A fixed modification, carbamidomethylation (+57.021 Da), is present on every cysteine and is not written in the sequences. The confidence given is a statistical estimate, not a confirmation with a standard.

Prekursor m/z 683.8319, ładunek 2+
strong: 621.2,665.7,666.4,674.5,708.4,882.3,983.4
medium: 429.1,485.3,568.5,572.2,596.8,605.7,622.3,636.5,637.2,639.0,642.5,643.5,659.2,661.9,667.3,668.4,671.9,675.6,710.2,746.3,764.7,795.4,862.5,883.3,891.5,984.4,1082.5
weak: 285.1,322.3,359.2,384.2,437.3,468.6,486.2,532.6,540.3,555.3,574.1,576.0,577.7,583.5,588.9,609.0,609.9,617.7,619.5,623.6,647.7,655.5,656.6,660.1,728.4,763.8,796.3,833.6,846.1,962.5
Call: GVQVTSSSPSDFR, firm, 99%
PTMs: none; Calculated monoisotopic mass: 1365.6525 Da; Error: -2.3 ppm; Species: Ceratopteris richardii; Neutral mass: 1365.649 Da; Order taken from the database: P9-S10, F12-R13
Matched peaks:
285.1,b3+
322.3,y2+
384.2,b4+
437.3,y3+
485.3,b5+
555.3,b6-NH3+
572.2,b6+
605.7,y11++
621.2,y5+
622.3,y5+ isotope
655.5,y12++
659.2,b7+
660.1,b7+ isotope
674.5,prec-H2O++
708.4,y6+
728.4,b8-H2O+
746.3,b8+
795.4,y7+
796.3,y7+ isotope
882.3,y8+
883.3,y8+ isotope
983.4,y9+
984.4,y9+ isotope
1082.5,y10+

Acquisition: The biological material was derived from Ceratopteris richardii. The proteins had been digested by trypsin. Measured on Orbitrap Fusion. Expect fragment mass errors of up to 0.5 m/z.